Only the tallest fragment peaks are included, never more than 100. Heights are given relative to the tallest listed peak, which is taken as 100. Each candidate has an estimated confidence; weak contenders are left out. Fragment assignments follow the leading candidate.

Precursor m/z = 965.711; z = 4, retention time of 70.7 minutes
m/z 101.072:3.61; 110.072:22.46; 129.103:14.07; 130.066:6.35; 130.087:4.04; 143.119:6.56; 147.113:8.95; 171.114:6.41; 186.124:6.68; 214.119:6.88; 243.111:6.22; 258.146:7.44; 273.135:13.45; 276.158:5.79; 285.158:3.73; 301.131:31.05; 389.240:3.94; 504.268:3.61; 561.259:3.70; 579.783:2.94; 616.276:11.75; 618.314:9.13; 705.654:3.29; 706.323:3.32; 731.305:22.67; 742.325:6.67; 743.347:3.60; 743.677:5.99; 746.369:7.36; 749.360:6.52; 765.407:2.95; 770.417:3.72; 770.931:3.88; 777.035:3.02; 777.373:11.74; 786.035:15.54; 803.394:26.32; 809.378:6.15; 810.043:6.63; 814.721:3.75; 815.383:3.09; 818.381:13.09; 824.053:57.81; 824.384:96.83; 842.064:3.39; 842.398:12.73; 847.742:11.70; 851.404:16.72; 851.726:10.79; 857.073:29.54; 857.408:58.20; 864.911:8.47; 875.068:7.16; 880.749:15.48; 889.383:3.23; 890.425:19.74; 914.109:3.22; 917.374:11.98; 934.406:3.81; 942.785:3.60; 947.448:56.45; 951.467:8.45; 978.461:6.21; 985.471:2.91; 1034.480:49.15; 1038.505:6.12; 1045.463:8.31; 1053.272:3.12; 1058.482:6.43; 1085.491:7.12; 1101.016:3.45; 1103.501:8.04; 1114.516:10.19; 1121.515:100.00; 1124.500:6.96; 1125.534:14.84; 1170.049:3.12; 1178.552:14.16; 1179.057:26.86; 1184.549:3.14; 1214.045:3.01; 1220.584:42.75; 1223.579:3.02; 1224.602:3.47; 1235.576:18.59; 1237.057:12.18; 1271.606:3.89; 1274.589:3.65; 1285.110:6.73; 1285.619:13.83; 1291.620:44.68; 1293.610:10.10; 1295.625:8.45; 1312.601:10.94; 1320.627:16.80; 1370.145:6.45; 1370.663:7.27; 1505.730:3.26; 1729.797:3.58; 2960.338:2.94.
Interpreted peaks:
ion	m/z
y1 +K	147.113
y2 +E	276.158
y3 +L	389.240
y4 +D	504.268
y5 +N	618.314
y6 +Q	746.369
y7 +G	803.394
y8 +S	890.425
y9 +G	947.448
y10 +S	1034.480
y11 +S	1121.515
y11++	561.259
y12 +V	1220.584
y13 +A	1291.620
b2 +HY	301.131
b5 +SLD	616.276
b6 +D	731.305
b7 +W	917.374
b8 +K	1045.463
b9++ +L	579.783
b14++	864.911
b17+++ +PEC[Carbamidomethyl]	705.654
b18++ +L	1114.516
b18+++	743.347
b19++ +Q	1178.552
b19+++	786.035
b20++ +N	1235.576
b20+++	824.053
b21++ +V	1285.110
b21+++	857.073
b22++ +A	1320.627
b22+++	880.749
b23++ +V	1370.145
b24+++ +S	942.785
y1-H2O	129.103
y1-NH3	130.087
y2-H2O	258.146
y2-NH3++	130.066
y11-H2O	1103.501
y13-NH3	1274.589
b19-NH3++	1170.049
a2	273.135
a7	889.383
int VA-CO	143.119
int VA	171.114
int NV-CO	186.124
int NV	214.119
int QN	243.111
int NVA	285.158
int PEC[Carbamidomethyl]LQN	742.325
immonium Q	101.072
immonium H	110.072
b18+++ iso1	743.677
b20+++ iso1	824.384
b21+++ iso1	857.408
b19++ iso1	1179.057
b21++ iso1	1285.619
Putative peptide: HYSLDDWKLFATNHPEC[Carbamidomethyl]LQNVAVSSGSGQNDLEK [0.99]
Monoisotopic mass: 3858.7908 Da
Share of listed intensity explained: 78%
Bonds covered: 24 of 33
From protein: GMP reductase 1 (GMPR, P36959)
Protein's organism: Homo sapiens
Measured neutral mass: 3858.815 Da

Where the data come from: Taxonomy: Homo sapiens. Experimental condition: extract: whole proteome; method: triplex SILAC (light/medium/heavy), basic reversed-phase fractionation, Q Exactive; silac mix: light DMSO, medium lenalidomide 1 uM, heavy lenalidomide 10 uM; fraction: 16. Cleaved with trypsin. Note that fragmentation was by HCD.